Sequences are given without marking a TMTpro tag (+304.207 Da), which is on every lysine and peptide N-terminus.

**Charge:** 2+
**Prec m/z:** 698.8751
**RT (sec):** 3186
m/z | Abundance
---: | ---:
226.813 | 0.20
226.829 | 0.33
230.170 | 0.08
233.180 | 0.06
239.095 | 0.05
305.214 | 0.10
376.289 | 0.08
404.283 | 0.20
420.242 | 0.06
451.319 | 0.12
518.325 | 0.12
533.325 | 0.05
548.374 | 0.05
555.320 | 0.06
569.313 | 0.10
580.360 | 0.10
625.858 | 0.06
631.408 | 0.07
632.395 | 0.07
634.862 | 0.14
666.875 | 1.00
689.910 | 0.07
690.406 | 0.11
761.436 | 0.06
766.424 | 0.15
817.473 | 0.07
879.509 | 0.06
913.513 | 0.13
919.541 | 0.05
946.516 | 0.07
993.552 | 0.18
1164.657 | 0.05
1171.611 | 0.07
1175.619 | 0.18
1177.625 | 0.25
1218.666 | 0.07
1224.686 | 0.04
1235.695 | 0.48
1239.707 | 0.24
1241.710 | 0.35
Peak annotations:
tag ion	305.214
b(1)	420.242
b(2)	533.325
b(3)	632.395
prec-CH4SO²⁺	666.875
b(4)	761.436
y(8)-CH4SO	913.513
Proposed sequence: DLVESVM(ox)QR (highly likely)
Elemental formula: C52[13C]7H102N14[15N]2O20S | Calculated mass: 1395.7353 Da | Mass error: +0.3 ppm | Backbone bonds with an ion: 4 of 8 | Stretches of unproven order: S5-R9
Further peaks fit a co-eluting peptide: VLNDAEK, charge 2, m/z 698.92; its peaks: y(1) 451.319, y(2) 580.360, b(3) 631.408, y(4) 766.424, b(5) 817.473, b(6) 946.516, y(6) 993.552

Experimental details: The digesting enzyme was trypsin. Instrument of acquisition: Orbitrap Fusion Lumos.